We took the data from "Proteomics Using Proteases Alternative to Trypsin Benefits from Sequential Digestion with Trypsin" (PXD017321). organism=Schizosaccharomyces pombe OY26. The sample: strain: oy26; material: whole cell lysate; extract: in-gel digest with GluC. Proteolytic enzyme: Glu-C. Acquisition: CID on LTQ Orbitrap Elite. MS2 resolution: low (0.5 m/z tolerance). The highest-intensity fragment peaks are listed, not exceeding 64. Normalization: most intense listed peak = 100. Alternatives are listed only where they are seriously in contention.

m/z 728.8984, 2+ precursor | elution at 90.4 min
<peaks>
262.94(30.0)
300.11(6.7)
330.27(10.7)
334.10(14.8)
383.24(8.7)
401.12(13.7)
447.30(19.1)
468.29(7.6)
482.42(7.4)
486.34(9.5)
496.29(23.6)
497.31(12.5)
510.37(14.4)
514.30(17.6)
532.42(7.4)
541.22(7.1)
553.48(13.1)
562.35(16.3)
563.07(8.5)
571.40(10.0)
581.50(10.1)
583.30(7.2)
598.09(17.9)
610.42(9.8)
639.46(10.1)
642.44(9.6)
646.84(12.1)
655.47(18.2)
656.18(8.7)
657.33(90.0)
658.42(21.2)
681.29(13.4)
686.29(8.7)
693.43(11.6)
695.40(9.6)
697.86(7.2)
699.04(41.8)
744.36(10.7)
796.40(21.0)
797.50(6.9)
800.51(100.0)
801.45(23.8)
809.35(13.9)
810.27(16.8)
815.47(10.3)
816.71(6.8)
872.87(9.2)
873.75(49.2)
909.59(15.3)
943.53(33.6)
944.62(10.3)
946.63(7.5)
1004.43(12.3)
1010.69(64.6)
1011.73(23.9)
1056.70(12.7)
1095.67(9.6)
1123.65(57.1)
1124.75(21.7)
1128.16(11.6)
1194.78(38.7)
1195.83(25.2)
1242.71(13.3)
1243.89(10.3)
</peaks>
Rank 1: TLDAIKASPILADE [99%]
Modified residues: none
Calculated monoisotopic mass: 1455.7821 Da
Explained intensity: 62%
Bonds covered: 10 of 13
From protein: Homoaconitase, mitochondrial (lys2, Q9UT74)
Location: 315-328
Organism: Schizosaccharomyces pombe
Precursor neutral mass: 1455.782 Da
Order not fixed by the main ion series: T1-L2, P9-I10, D13-E14
Fragment matches: y2 262.94; b3 330.27; y3 334.10; b4-H2O 383.24; b4 401.12; y4 447.30; a5 486.34; b5-H2O 496.29; b5 514.30; b6 642.44; y6 657.33; y6 isotope 658.42; b7-H2O 695.40; y7 744.36; b8 800.51; b8 isotope 801.45; y8 815.47; y9 943.53; y9 isotope 944.62; b10 1010.69; b10 isotope 1011.73; y10 1056.70; a11 1095.67; b11 1123.65; b11 isotope 1124.75; b12 1194.78; b12 isotope 1195.83; y12 1242.71; y12 isotope 1243.89